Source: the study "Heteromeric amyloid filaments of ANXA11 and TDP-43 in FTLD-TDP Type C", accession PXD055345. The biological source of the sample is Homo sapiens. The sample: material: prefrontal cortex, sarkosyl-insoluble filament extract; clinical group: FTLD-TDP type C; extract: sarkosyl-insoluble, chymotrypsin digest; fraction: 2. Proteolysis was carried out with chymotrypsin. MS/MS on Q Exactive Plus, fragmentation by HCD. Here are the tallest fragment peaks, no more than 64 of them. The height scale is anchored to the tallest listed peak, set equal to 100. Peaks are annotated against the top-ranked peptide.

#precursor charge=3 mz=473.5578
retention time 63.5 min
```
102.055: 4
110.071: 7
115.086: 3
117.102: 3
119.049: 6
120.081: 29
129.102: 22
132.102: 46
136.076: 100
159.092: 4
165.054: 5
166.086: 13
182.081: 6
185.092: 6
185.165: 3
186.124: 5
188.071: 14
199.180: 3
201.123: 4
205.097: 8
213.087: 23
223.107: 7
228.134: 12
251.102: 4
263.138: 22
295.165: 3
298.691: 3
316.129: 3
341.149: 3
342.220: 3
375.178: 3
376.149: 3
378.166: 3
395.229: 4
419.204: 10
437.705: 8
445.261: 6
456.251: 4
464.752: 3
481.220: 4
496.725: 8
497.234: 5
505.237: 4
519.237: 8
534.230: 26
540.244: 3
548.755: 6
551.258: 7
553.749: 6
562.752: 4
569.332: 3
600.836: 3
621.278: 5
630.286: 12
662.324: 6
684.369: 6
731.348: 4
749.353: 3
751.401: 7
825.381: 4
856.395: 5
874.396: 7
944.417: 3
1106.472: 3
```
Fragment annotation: 136.076 imm Y, 132.102 y_1, 120.081 imm F, 534.230 b_4, 213.087 internal PD, 419.204 b_3, 519.237 b_8^2, 437.705 b_7^2, 223.107 internal YS-CO, 662.324 b_5, 553.749 b_9-H2O^2, 185.092 internal PD-CO, 856.395 b_7-H2O, 251.102 internal YS, 562.752 b_9^2, 376.149 internal PDY, 295.165 y_2
Ranking:
* RFDDKPDYSYL [99%]
Mods: none
Calculated monoisotopic mass: 1417.6514 Da
Mass error: +0.1 ppm
Share of listed intensity explained: 52%
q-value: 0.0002